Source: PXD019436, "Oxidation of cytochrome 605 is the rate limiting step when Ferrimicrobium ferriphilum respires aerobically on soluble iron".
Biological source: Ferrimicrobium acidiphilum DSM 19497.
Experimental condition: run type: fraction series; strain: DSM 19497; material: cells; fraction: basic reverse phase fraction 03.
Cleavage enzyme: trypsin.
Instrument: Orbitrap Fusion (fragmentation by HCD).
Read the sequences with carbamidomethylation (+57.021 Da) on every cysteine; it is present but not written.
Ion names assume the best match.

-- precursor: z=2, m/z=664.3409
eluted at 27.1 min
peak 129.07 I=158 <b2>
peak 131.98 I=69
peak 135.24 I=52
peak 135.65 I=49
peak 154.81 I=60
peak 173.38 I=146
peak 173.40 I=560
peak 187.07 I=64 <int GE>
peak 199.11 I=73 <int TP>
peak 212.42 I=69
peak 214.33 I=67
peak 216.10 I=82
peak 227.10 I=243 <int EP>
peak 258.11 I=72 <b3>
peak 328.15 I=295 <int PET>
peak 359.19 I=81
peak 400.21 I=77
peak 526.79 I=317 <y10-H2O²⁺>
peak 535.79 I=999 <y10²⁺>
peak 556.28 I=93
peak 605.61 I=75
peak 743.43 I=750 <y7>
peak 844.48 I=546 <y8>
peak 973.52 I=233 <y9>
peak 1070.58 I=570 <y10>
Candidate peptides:
* AGEPETPVDATLK (strong, 90%)
Modifications: none
Chemical formula: C57H94N14O22
Mass error: +0.4 ppm
Share of listed intensity explained: 74%
From protein: Uncharacterized protein (FEAC_02540, A0A0D8FYU5)
Protein positions: 218-230
Residues the ladder does not order: A1-G2, P7-K13